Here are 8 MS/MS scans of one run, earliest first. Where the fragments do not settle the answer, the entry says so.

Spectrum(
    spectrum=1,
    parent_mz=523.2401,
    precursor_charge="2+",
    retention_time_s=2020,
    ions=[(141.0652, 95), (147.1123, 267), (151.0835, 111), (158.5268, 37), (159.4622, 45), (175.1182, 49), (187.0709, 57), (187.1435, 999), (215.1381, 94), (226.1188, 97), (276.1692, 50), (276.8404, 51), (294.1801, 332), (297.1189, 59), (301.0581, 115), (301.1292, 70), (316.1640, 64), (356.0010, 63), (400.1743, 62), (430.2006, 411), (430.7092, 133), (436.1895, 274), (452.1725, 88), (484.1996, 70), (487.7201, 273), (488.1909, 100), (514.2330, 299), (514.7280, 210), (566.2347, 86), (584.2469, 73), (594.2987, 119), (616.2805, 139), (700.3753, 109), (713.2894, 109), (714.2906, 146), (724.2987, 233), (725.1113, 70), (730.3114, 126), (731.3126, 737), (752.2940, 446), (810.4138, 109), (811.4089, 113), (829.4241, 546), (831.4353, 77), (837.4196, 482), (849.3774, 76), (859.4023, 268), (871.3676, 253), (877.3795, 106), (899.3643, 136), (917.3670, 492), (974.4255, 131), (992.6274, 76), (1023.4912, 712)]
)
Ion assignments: 731.3126 y5, 752.2940 b6, 430.2006 y6^2, 294.1801 y2, 514.2330 p-H2O^2, 487.7201 y7^2, 859.4023 y6, 147.1123 y1, 871.3676 a7, 724.2987 a6, 514.7280 p-NH3^2, 714.2906 y5-NH3, 899.3643 b7, 974.4255 y7, 594.2987 y4, 713.2894 y5-H2O, 452.1725 b4, 566.2347 int. KD[Cation:Na]YH, 187.0709 b2, 276.1692 y2-H2O
Likeliest peptide: ADKDYHFK with a sodium ion in place of a proton (+21.982 Da); the site is not settled
Confidence: strong
Lower-ranked matches: none in contention

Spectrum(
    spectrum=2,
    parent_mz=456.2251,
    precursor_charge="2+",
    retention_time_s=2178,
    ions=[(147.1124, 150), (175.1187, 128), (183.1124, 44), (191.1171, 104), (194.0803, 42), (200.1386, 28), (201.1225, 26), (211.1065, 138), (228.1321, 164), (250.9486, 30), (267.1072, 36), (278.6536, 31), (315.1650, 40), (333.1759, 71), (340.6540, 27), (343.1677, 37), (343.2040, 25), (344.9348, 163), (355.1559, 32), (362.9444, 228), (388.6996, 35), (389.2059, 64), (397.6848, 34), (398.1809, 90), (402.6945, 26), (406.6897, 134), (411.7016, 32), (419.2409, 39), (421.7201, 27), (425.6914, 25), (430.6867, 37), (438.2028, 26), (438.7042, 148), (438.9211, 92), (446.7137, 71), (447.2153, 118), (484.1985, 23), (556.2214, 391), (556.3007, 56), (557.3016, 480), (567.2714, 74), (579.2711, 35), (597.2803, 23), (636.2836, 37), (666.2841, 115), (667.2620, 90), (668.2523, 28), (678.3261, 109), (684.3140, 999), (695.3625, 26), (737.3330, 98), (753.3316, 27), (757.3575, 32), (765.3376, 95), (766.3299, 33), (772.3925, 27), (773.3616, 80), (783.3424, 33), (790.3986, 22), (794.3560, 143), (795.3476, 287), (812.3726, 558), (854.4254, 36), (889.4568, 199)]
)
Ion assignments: 684.3140 y6, 812.3726 y7, 795.3476 y7-NH3, 228.1321 b2, 147.1124 y1, 794.3560 y7-H2O, 211.1065 b2-NH3, 406.6897 y7^2, 447.2153 p-H2O^2, 765.3376 b7, 398.1809 y7-NH3^2, 183.1124 int. SL-H2O, 315.1650 b3, 579.2711 y5-H2O, 397.6848 y7-H2O^2, 355.1559 y3, 200.1386 a2, 201.1225 int. SL, 597.2803 y5, 484.1985 y4
Likeliest peptide: VQSLEGEK plus a sodium ion in place of a proton (+21.982 Da), site not determined
Confidence: strong
Lower-ranked matches: none in contention

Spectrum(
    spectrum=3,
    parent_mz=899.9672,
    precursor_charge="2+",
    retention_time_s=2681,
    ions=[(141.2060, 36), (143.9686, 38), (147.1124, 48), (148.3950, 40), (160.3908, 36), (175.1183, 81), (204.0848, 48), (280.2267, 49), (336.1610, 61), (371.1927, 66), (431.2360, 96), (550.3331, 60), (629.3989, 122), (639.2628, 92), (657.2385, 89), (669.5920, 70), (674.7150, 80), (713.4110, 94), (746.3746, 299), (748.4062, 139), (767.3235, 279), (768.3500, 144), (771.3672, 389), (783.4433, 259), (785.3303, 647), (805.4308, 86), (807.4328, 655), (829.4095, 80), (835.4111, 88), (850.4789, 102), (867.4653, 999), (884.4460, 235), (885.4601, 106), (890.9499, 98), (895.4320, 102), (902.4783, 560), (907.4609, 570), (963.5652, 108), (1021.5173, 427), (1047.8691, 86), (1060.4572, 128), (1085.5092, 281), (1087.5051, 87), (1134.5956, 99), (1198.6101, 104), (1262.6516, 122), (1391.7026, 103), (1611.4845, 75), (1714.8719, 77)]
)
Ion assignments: 867.4653 p-CH4SO^2, 1021.5173 y8-CH4SO, 1085.5092 y8, 1262.6516 y10-CH4SO, 963.5652 b8, 1198.6101 y9, 1391.7026 y11-CH4SO, 850.4789 b7, 1134.5956 y9-CH4SO, 890.9499 p-NH3^2, 431.2360 y3, 713.4110 b6, 175.1183 y1
Likeliest peptide: TKLEQLHIM[Oxidation]QEQQR picked at isotope +1
Confidence: weak
Lower-ranked matches: none in contention

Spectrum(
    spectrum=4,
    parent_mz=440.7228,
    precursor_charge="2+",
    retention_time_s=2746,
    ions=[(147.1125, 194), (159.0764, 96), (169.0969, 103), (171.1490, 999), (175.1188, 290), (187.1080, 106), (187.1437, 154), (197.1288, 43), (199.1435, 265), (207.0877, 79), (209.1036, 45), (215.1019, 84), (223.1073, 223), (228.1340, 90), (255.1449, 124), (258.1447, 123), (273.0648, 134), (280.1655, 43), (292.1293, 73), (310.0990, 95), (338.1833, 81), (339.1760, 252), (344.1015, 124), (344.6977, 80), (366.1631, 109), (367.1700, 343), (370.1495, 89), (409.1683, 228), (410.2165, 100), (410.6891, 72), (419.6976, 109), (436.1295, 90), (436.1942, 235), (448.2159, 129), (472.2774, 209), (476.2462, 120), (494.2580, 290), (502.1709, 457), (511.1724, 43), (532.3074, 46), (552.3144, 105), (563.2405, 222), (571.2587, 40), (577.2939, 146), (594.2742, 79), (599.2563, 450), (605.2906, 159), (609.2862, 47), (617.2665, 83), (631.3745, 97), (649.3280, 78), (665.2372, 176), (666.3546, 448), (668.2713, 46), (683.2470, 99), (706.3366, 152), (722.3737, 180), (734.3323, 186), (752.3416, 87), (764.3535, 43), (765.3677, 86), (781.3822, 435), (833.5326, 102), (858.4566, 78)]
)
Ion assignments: 409.1683 b4, 472.2774 y4, 147.1125 y1, 734.3323 b7, 722.3737 y6, 605.2906 b6, 706.3366 a7, 577.2939 a6, 258.1447 y2-H2O, 159.0764 b2, 609.2862 y5
Likeliest peptide: GTLDPVEK + a sodium ion in place of a proton (+21.982 Da) (site open)
Confidence: weak
Lower-ranked matches: none in contention

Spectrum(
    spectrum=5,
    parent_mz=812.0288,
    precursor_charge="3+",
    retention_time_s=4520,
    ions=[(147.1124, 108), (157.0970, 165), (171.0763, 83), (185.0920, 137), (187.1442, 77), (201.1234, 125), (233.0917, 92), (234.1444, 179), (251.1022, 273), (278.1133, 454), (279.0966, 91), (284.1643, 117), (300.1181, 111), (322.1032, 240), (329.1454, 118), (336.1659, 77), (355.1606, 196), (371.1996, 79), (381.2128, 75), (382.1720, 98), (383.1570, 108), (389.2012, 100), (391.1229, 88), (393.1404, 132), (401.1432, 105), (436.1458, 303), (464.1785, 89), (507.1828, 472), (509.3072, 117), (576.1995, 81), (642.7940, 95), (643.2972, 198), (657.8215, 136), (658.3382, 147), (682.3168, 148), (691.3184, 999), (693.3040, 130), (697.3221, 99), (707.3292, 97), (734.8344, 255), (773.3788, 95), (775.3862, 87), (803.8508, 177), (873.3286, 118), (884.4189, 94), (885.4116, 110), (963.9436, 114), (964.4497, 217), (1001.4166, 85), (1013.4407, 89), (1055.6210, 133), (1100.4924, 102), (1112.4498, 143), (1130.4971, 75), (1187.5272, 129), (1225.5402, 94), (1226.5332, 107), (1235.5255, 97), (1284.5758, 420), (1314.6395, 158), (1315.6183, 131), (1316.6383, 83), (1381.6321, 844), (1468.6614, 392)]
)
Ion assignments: 691.3184 y12^2, 1381.6321 y12, 507.1828 b4, 278.1133 int. YN, 1284.5758 y11, 1468.6614 y13, 436.1458 b3, 734.8344 y13^2, 322.1032 b2, 964.4497 y18^2, 234.1444 y2, 157.0970 int. SP-CO, 682.3168 y12-H2O^2, 185.0920 int. SP, 1187.5272 y10, 201.1234 int. IS, 509.3072 y4, 885.4116 y16^2, 147.1124 y1, 1100.4924 y9, 389.2012 int. STIS, 642.7940 y11^2, 576.1995 b5-H2O, 381.2128 y3
Likeliest peptide: [Carbamyl]-DYNASASTISPPSSMEEDKFSK
Confidence: strong
Lower-ranked matches: none in contention

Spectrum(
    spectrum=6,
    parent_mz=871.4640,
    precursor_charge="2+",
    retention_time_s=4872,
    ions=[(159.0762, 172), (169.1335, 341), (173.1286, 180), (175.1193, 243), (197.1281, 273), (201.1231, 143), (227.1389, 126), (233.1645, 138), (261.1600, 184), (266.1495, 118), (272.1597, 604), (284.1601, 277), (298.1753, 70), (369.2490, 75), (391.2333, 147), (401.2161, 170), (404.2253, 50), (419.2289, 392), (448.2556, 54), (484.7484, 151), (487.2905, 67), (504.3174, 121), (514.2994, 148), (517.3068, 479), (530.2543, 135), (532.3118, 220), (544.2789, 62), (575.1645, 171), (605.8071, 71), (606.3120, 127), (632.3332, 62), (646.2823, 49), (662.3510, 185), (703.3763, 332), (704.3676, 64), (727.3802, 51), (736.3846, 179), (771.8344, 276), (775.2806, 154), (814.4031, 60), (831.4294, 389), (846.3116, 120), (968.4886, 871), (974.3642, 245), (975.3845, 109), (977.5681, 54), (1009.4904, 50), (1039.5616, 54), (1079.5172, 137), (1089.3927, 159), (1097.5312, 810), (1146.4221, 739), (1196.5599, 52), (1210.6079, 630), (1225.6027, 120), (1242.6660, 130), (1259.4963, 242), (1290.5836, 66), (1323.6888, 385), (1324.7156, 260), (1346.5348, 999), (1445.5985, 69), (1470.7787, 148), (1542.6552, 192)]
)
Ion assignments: no ion series assigned
Likeliest peptide: no reliable match

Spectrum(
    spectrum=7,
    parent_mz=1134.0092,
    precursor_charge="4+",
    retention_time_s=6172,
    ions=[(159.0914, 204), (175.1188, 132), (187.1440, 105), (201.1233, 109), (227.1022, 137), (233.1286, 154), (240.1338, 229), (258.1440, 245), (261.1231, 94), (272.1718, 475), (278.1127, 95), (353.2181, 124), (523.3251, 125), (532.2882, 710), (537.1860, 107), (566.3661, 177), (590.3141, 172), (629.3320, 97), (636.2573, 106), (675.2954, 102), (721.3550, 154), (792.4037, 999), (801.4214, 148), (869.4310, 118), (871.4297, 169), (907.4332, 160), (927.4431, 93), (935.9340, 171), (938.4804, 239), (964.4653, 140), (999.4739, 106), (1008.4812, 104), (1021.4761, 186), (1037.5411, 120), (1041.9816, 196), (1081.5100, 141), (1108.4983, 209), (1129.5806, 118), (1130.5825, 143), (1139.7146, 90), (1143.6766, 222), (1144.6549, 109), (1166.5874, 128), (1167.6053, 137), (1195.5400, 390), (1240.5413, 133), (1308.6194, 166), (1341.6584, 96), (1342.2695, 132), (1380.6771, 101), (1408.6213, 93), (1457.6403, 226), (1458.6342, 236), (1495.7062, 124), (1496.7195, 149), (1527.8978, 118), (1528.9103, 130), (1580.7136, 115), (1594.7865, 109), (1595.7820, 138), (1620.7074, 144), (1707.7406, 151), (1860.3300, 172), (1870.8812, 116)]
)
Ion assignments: 792.4037 y6, 532.2882 y4, 272.1718 y2, 1195.5400 y10, 258.1440 b3, 1458.6342 y12 iso1, 240.1338 b3-H2O, 1457.6403 y12, 1108.4983 y9, 1021.4761 y8, 907.4332 y7, 233.1286 int. PY-CO, 1707.7406 y14, 1620.7074 y13, 175.1188 y1, 523.3251 b6-H2O, 353.2181 b4-H2O, 201.1233 int. VT, 278.1127 int. YN, 261.1231 int. PY
Likeliest peptide: GVTIGIMDDGIDYLHPDLAYNYNSDASYDFSSNDPYPYPR picked at isotope +2
Confidence: strong
Lower-ranked matches: none in contention

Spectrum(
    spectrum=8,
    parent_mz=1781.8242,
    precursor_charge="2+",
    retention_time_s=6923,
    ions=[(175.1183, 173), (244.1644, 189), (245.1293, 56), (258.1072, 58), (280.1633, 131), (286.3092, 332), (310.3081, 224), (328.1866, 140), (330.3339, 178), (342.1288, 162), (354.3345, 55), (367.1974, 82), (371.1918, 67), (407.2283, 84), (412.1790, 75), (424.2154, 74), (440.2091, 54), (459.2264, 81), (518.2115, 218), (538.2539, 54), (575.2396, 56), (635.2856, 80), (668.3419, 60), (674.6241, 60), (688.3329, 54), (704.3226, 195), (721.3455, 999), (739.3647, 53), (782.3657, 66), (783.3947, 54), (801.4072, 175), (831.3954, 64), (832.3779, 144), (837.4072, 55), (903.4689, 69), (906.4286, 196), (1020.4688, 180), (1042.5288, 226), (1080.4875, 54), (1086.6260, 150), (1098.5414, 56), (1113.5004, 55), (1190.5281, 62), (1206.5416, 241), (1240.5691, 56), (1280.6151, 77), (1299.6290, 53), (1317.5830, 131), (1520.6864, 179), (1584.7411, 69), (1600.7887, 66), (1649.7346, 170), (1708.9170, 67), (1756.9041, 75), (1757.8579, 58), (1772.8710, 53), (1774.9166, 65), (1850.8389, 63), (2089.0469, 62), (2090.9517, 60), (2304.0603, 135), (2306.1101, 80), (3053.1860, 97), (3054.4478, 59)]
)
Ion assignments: 721.3455 y6, 1206.5416 y10, 906.4286 y8, 704.3226 y6-NH3, 1020.4688 y9, 1520.6864 y12, 1649.7346 y13, 342.1288 int. PED, 832.3779 y7-NH3, 2304.0603 y19, 1317.5830 y11-NH3, 635.2856 b6, 412.1790 int. PAEN, 424.2154 y3, 831.3954 b8-H2O, 575.2396 int. PAENY, 1240.5691 b11-H2O
Likeliest peptide: VSLTCMITDFFPEDITVEWQWNGQPAENYK picked at isotope +1
Confidence: strong
Lower-ranked matches: none in contention

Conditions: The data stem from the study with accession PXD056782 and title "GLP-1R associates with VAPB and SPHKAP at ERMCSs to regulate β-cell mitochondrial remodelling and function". The analysed material came from Rattus norvegicus. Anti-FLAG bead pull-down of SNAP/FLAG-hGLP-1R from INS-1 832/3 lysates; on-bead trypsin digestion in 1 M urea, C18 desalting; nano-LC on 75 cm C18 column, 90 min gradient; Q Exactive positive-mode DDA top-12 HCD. Conditions of this sample: material: beta cell line (insulinoma cells); extract: anti-FLAG co-immunoprecipitate, on-bead tryptic digest. Digestion of the proteins employed trypsin. The instrument was Q Exactive, and the fragmentation method was HCD.